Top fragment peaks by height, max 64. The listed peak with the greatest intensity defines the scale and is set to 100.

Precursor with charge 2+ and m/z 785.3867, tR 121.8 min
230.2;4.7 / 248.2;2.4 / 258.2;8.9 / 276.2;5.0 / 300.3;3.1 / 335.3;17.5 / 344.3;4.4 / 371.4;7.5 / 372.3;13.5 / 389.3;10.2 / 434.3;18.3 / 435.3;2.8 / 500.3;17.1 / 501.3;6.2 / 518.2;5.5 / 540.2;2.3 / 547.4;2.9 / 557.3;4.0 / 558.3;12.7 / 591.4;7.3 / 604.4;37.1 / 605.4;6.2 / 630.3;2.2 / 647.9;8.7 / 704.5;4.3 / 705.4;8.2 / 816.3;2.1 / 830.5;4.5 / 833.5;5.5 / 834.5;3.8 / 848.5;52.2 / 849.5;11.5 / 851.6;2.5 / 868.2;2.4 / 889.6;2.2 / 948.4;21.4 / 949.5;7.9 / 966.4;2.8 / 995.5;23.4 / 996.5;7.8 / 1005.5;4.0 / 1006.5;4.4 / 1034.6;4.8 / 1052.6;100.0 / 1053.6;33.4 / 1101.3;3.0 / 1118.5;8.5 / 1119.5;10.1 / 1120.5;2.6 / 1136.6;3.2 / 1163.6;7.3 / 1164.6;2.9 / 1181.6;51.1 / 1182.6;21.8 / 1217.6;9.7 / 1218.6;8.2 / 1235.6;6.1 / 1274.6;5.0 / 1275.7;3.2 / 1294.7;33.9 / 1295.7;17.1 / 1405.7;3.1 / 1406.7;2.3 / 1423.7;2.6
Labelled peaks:
- 335.3: y(3) +GMK
- 434.3: y(4) +V
- 604.4: y(6) +GI
- 848.5: y(8) +ED
- 995.5: y(9) +F
- 1052.6: y(10) +G
- 1181.6: y(11) +E
- 591.4: y(11)^2
- 1294.7: y(12) +I
- 647.9: y(12)^2
- 276.2: b(2) +QF
- 389.3: b(3) +I
- 851.6: b(7)
- 966.4: b(8) +D
- 1136.6: b(10) +GI
- 1235.6: b(11) +V
- 1423.7: b(13) +GM
- 830.5: y(8)-18
- 1034.6: y(10)-18
- 1163.6: y(11)-18
- 258.2: b(2)-18
- 371.4: b(3)-18
- 372.3: b(3)-17
- 500.3: b(4)-18
- 557.3: b(5)-18
- 558.3: b(5)-17
- 704.5: b(6)-18
- 705.4: b(6)-17
- 833.5: b(7)-18
- 948.4: b(8)-18
- 1005.5: b(9)-18
- 1006.5: b(9)-17
- 1118.5: b(10)-18
- 1119.5: b(10)-17
- 1217.6: b(11)-18
- 1274.6: b(12)-18
- 1405.7: b(13)-18
- 248.2: a(2)
- 435.3: y(4) 13C
- 605.4: y(6) 13C
- 849.5: y(8) 13C
- 996.5: y(9) 13C
- 1053.6: y(10) 13C
- 1120.5: b(10)-17 13C
- 1182.6: y(11) 13C
- 1295.7: y(12) 13C
Assignment: QFIEGFEDGIVGMK
Confidence: very strong
PTMs: none; Precursor error: +2.8 ppm; Intensity explained: 90%; Source protein: Trigger factor (tig, Q6MH01); Residues: 195-208; Protein's organism: Bdellovibrio bacteriovorus; Order not shown by the fragments: Q1-F2, G9-I10, G12-M13

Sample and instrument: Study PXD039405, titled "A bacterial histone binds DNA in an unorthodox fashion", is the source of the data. Sample conditions: organism: Bdellovibrio bacteriovorus; material: cells; extract: sucrose gradient top fraction (soluble cytosolic proteins); method: LTQ Orbitrap Velos, CID, 120 min stepped gradient. The proteins had been digested by trypsin. MS2 fragmentation method: CID. Low-resolution MS/MS; allow 0.5 m/z on fragment masses.